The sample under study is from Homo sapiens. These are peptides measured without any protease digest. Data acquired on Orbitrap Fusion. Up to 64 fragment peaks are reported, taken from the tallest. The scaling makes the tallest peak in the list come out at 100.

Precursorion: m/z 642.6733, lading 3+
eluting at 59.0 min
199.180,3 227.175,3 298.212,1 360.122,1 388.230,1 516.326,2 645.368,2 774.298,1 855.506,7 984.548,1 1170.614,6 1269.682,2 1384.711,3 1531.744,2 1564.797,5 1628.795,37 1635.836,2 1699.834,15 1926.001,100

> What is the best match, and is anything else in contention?
#1 LLAPM(+15.99)DVGEEPLEKAARA: 99%

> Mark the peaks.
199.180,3[a2] 227.175,3[b2] 298.212,1[b3] 360.122,1[int PM(+15.99)D] 388.230,1[y4] 516.326,2[y5] 645.368,2[y6] 774.298,1[none] 855.506,7[y8] 984.548,1[y9] 1170.614,6[y11] 1269.682,2[y12] 1384.711,3[y13] 1531.744,2[y14] 1564.797,5[y15-CH4SO] 1628.795,37[y15] 1635.836,2[y16-CH4SO] 1699.834,15[y16] 1926.001,100[p]

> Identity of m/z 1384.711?
Peak at m/z 1384.711, assigned y13: the last 13 residues (DVGEEPLEKAARA), charge 1+.

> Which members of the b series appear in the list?
b2 and b3.